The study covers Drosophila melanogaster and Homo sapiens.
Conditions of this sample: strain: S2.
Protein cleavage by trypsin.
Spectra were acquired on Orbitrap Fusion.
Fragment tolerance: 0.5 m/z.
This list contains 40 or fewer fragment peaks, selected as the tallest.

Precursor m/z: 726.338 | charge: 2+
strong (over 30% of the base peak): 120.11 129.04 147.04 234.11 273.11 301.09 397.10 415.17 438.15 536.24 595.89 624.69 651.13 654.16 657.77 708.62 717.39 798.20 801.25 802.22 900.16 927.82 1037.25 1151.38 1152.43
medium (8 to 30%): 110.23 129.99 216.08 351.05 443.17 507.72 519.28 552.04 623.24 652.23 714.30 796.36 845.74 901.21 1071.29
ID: HYNHVFSEGFSK 0.99
Elemental formula: C67H90N18O19
Calculated monoisotopic mass: 1450.6630 Da
Intensity explained: 80%
Bonds covered: 11 of 11
Protein: Integrator complex subunit 9 (IntS9, Q95TS5)
Measured neutral mass: 1450.661 Da
Peak assignments:
  147.04 y1
  234.11 y2
  438.15 y4
  654.16 y6
  801.25 y7
  900.16 y8
  1037.25 y9
  519.28 y9++
  1151.38 y10
  657.77 y11++
  301.09 b2
  415.17 b3
  552.04 b4
  651.13 b5
  798.20 b6
  443.17 b7++
  507.72 b8++
  1071.29 b9
  536.24 b9++
  129.04 y1-H2O
  216.08 y2-H2O
  397.10 b3-H2O
  273.11 a2
  623.24 a5
  717.39 p-H2O++
  120.11 imm(F)
  802.22 y7 isotope
  901.21 y8 isotope
  1152.43 y10 isotope